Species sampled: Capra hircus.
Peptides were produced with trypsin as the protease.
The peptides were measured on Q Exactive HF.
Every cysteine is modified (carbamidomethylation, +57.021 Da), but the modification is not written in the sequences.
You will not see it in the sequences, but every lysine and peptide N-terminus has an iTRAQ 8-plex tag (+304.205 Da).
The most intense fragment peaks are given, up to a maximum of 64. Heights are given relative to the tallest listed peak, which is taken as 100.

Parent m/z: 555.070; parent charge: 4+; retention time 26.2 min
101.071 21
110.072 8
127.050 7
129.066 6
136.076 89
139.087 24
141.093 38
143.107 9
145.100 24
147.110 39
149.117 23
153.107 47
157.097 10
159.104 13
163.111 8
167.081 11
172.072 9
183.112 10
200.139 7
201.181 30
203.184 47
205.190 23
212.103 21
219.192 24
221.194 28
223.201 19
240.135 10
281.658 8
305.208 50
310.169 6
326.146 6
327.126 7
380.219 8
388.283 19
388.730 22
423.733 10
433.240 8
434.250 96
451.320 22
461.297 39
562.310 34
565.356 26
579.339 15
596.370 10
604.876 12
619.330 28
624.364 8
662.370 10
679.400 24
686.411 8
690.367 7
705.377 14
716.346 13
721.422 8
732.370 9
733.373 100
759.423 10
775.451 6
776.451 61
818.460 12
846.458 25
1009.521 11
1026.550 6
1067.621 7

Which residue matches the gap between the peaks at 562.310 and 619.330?
Delta = 57.020; match: glycine (G) (residue mass 57.021).

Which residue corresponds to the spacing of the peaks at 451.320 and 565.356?
Gap: 114.036 | Match: asparagine (N) | Residue mass: 114.043

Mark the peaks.
451.32 = y1 | 565.36 = y2 | 679.40 = y3 | 776.45 = y4 | 388.73 = y4^2+ | 604.88 = y5^2+ | 686.41 = y6^2+ | 434.25 = b1 | 562.31 = b2 | 619.33 = b3 | 733.37 = b4 | 846.46 = b5 | 1009.52 = b6 | 662.37 = y3-17 | 759.42 = y4-17 | 380.22 = y4-17^2+ | 596.37 = y5-17^2+ | 716.35 = b4-17 | 705.38 = a4 | 818.46 = a5 | 172.07 = internal GN | 212.10 = internal PN | 326.15 = internal PNN | 101.07 = imm. Q | 136.08 = imm. Y | 305.21 = tag ion

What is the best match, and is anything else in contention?
EQGNIYKPNNK
Confidence in the match: firm

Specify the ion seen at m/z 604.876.
m/z 604.876 = y5^2+; the last 5 residues (KPNNK), charge 2+.

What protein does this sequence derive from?
Caveolin-1 (A0A8C2N6Q0), residues 148 to 158 (other genes whose proteins hold it: 3).